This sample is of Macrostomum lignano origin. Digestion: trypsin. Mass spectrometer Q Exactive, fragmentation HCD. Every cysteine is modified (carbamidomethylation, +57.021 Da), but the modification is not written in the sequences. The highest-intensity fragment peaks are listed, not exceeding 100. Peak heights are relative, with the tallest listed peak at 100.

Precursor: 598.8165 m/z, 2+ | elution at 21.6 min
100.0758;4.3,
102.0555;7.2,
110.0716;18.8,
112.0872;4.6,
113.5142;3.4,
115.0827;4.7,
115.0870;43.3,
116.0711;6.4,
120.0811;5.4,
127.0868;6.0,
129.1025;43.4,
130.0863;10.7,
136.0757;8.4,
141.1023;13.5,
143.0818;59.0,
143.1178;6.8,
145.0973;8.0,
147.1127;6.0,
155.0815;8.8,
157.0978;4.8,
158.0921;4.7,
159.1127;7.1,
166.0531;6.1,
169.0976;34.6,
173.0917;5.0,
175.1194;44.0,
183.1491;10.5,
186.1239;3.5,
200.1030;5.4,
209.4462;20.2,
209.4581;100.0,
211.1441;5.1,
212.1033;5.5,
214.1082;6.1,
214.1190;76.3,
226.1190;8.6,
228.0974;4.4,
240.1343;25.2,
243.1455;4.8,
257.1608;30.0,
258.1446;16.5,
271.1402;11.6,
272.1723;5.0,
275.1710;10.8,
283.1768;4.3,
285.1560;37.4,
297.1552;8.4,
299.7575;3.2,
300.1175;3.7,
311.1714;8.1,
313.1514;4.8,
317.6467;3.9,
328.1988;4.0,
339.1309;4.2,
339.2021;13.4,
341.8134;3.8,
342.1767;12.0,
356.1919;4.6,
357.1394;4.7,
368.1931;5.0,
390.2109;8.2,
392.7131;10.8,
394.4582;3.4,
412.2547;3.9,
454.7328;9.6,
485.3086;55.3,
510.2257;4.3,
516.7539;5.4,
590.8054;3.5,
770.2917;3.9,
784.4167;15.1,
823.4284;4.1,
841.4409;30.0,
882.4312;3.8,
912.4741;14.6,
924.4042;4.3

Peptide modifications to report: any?
None.

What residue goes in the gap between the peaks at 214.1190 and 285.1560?
Here the gap is 71.0370, a match for alanine (A) with its residue mass of 71.0371.

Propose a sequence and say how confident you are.
AAAAAGPSDPIQK
Chance of being right: 99%

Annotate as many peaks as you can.
115.09	a2
129.10	y1-18
130.09	y1-17
143.08	b2
147.11	y1
186.12	a3
200.10	AAG internal
214.12	b3
226.12	AGP internal
257.16	y2-18
258.14	y2-17
271.14	AAAG internal
275.17	y2
285.16	b4
297.16	AAGP internal
300.12	PSD internal
313.15	AGPS internal
328.20	a5
339.20	PIQ internal
356.19	b5
357.14	GPSD internal
392.71	y7(2+)
485.31	y4
784.42	y7
823.43	y8-18
841.44	y8
912.47	y9

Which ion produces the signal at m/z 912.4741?
m/z 912.4741 is y9: the last 9 residues (AGPSDPIQK), charge 1+.

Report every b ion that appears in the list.
b2, b3, b4 and b5.